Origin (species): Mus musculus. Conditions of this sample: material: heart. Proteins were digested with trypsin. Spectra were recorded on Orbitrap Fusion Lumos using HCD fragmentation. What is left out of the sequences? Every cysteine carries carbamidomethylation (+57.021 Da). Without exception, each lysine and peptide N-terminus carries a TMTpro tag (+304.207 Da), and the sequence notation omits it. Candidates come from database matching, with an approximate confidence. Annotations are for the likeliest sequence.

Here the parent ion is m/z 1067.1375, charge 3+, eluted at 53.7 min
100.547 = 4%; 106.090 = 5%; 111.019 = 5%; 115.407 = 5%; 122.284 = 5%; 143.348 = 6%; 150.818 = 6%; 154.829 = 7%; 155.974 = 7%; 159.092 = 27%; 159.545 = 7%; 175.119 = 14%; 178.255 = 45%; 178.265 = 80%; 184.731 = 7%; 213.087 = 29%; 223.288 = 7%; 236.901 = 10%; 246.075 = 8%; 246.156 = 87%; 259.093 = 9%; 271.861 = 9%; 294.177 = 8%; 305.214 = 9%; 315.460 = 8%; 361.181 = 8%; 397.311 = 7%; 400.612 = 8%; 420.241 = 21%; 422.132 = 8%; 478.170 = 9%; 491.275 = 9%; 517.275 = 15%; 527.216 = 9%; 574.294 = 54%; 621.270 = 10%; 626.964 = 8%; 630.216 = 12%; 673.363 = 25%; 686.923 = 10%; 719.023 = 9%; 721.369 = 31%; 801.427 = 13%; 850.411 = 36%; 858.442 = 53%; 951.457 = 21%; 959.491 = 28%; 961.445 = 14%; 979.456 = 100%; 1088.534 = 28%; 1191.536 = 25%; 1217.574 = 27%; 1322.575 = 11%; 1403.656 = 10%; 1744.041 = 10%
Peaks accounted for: immonium W at 159.092 | y1 at 175.119 | int PD at 213.087 | y2 at 246.156 | int EE at 259.093 | whole tag at 305.214 | y3 at 361.181 | b1 at 420.241 | b2 at 491.275 | y5 at 517.275 | y6 at 574.294 | int PDMNGD at 630.216 | y7 at 673.363 | b4 at 721.369 | y9 at 801.427 | b5 at 850.411 | y10 at 858.442 | a6 at 951.457 | y11 at 959.491 | b6-H2O at 961.445 | b6 at 979.456 | y12 at 1088.534 | b8 at 1191.536 | y13 at 1217.574 | b9 at 1322.575 | y14 at 1403.656
Proposed sequence: DATEEEPDMNGDTSWEETGGAVGGVDAR [0.99]
Modifications: only the fixed ones; Theoretical neutral mass: 3198.3856 Da; Precursor mass error: +1.6 ppm; Intensity explained: 69%; Bonds covered: 19 of 27; Source protein: F-box only protein 40 (Fbxo40, P62932); Protein's organism: Mus musculus; Order not fixed by the main ion series: T3-E4, P7-D8, N10-S14, G20-A21, G24-V25